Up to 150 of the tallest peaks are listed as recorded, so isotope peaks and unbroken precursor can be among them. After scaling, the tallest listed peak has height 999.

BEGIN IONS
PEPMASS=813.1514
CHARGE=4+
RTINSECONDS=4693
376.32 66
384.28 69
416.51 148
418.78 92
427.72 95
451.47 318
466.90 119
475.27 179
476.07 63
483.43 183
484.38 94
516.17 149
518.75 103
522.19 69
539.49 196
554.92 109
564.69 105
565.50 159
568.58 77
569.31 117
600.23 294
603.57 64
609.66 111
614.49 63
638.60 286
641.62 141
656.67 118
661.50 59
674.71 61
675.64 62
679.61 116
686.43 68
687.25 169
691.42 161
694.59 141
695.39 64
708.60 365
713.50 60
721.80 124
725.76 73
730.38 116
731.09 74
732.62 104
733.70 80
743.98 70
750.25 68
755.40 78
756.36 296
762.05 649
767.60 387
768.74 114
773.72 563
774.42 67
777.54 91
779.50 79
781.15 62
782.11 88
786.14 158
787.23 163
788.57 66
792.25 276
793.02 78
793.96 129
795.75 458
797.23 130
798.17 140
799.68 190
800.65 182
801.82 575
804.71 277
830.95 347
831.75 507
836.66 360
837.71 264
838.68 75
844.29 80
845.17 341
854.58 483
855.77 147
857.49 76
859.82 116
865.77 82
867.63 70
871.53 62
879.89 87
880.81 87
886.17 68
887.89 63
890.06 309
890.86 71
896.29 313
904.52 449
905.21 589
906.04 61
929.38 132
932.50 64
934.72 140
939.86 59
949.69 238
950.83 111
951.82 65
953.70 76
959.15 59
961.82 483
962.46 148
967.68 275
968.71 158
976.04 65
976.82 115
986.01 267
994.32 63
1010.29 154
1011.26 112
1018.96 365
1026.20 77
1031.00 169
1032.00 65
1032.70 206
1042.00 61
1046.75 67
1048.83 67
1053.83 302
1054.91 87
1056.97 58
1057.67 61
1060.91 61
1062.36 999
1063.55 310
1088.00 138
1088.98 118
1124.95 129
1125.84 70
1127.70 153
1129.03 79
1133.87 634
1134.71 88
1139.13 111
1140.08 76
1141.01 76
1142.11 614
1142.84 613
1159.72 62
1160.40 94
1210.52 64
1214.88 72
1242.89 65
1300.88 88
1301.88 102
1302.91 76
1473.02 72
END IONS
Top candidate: (tmtpro)-AYVESIC(cam)SNNFDSFLHETHENK(tmtpro) (99%)
Modified residues: a TMTpro tag on the N-terminus, carbamidomethylation on C7 and a TMTpro tag on K22
Monoisotopic mass: 3248.5694 Da
Precursor error: +2.2 ppm
Intensity explained: 39%
Backbone bonds with an ion: 18 of 21
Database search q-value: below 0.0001
Source protein: Zinc finger CCCH-type antiviral protein 1 (ZC3HAV1, Q7Z2W4)
Observed mass: 3248.576 Da
Assigned peaks: 1062.36 = y15(2+), 762.05 = y16(3+), 1142.11 = y16(2+), 773.72 = y10(2+), 831.75 = y4, 961.82 = y13(2+), 854.58 = b5, 795.75 = b11(2+), 904.52 = y12(2+), 767.60 = b4, 1018.96 = y14(2+), 708.60 = y15(3+), 836.66 = b5-H2O, 830.95 = y11(2+), 451.47 = y1, 638.60 = b3, 967.68 = b6, 949.69 = b6-H2O, 539.49 = b2, 565.50 = y2, 968.71 = b6 isotope, 1127.70 = b7, 416.51 = y4(2+), 855.77 = b5 isotope, 694.59 = y3, 656.67 = y8(2+), 768.74 = b4 isotope, 950.83 = b6-H2O isotope, 1214.88 = b8, 376.32 = b1, 932.50 = y5, 1159.72 = b17(2+)

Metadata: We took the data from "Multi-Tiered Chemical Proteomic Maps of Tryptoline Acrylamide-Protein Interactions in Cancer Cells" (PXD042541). The sample under study is from Homo sapiens. Human cancer cells treated with alkynylated stereoprobes; labelled proteins enriched and analysed by multiplexed chemoproteomic LC-MS/MS on Orbitrap Fusion/Eclipse. Sample conditions: strain: Ramos; material: cells. Cleavage enzyme: trypsin. Peptide fragmentation: CID. Fragments were measured at unit resolution, so match them within 0.5 m/z.